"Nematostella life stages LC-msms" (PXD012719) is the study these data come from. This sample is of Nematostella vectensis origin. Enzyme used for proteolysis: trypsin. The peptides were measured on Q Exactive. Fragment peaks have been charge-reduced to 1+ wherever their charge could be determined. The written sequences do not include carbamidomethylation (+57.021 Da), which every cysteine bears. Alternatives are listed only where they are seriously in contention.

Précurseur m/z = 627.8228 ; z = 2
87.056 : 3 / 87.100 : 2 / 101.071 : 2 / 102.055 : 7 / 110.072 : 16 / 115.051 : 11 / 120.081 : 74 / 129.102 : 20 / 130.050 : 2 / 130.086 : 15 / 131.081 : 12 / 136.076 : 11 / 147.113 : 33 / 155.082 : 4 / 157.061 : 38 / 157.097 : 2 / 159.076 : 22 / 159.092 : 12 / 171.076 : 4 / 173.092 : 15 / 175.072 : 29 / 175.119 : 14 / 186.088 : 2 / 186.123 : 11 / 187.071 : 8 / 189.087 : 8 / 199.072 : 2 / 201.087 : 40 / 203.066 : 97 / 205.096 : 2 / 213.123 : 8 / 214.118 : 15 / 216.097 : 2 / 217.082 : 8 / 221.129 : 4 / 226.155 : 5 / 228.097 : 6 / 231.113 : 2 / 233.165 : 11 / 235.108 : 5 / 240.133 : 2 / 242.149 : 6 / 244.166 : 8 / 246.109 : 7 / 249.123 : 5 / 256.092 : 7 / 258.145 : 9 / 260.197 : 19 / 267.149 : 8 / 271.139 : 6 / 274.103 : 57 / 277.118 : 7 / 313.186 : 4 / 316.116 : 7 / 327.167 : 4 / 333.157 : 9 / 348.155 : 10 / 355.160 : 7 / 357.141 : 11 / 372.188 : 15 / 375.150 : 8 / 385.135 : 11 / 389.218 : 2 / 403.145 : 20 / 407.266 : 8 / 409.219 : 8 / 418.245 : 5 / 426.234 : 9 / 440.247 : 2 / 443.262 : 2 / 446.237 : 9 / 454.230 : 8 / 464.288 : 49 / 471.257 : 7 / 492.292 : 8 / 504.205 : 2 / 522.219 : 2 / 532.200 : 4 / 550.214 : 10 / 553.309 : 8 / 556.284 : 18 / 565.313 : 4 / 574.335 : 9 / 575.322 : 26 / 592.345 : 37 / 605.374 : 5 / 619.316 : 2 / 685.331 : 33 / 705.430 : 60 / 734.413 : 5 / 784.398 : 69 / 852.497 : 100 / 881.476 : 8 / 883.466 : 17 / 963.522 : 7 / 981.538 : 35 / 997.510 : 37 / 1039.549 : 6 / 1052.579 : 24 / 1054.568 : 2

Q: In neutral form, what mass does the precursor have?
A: It comes to 1253.631 Da, via (m/z − 1.00728) × 2.

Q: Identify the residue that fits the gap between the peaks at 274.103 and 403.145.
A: The observed gap, 129.042, agrees with the residue mass of glutamate (E), 129.043.

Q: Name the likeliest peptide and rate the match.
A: SDAEFIQGFLK
Confidence in the match: 99%
Not ruled out: n/a

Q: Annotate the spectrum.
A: [(147.113, "y1"), (260.197, "y2"), (407.266, "y3"), (464.288, "y4"), (592.345, "y5"), (705.430, "y6"), (852.497, "y7"), (981.538, "y8"), (1052.579, "y9"), (203.066, "b2"), (274.103, "b3"), (403.145, "b4"), (550.214, "b5"), (129.102, "y1-H2O"), (130.086, "y1-NH3"), (575.322, "y5-NH3"), (963.522, "y8-H2O"), (256.092, "b3-H2O"), (385.135, "b4-H2O"), (532.200, "b5-H2O"), (175.072, "a2"), (246.109, "a3"), (375.150, "a4"), (522.219, "a5"), (159.076, "int DA-CO"), (173.092, "int AE-CO"), (186.088, "int QG"), (187.071, "int DA"), (201.087, "int AE"), (205.096, "int GF"), (242.149, "int IQ"), (249.123, "int EF-CO"), (277.118, "int EF"), (316.116, "int DAE"), (333.157, "int QGF"), (348.155, "int AEF"), (389.218, "int FIQ"), (446.237, "int FIQG"), (101.071, "Q immonium"), (102.055, "E immonium"), (120.081, "F immonium")]

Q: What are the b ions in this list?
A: b2, b3, b4 and b5.